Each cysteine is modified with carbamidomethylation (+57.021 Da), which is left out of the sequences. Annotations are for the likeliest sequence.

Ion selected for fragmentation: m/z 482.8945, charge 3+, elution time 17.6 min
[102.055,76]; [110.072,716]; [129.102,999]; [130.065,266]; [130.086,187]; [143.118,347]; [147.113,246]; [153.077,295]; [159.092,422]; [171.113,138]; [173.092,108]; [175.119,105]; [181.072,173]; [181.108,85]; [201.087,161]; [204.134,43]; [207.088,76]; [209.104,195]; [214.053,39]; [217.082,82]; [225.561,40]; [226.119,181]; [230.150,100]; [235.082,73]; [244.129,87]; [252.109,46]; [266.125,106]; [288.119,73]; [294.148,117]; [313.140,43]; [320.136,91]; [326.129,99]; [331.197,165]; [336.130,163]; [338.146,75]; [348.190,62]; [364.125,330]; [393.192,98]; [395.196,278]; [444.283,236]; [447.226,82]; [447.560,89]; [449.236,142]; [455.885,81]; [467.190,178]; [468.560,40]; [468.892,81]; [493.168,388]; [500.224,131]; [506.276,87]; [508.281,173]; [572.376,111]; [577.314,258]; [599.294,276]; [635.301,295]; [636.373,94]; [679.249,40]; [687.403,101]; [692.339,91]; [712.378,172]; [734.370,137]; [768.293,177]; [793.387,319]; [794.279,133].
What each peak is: {"E immonium": 102.055, "H immonium": 110.072, "y1-H2O": 129.102, "y1-NH3": 130.086, "y1": 147.113, "W immonium": 159.092, "a2": 181.108, "b2": 209.104, "y2-CH4SO": 230.150, "y2": 294.148, "b3-H2O": 320.136, "y3-CH4SO": 331.197, "b3": 338.146, "y3": 395.196, "y4-CH4SO": 444.283, "b4": 467.190, "y4": 508.281, "b6": 768.293}
Peptide call: HAEEWDK[Carbamyl]ITM[Oxidation]K
How sure: long shot
Runners-up: [Carbamyl]-HAEEWDKITM[Oxidation]K (long shot)
Same sequence; the site is what is uncertain.

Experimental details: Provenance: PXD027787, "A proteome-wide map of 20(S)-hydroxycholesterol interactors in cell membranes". Species sampled: Mus musculus. Experimental condition: strain: NIH3T3; material: cell lysate; extract: biotinylated 20(S)-hydroxycholesterol probe pulldown. The protein sample was treated with trypsin for digestion. Fragment ions were generated by HCD.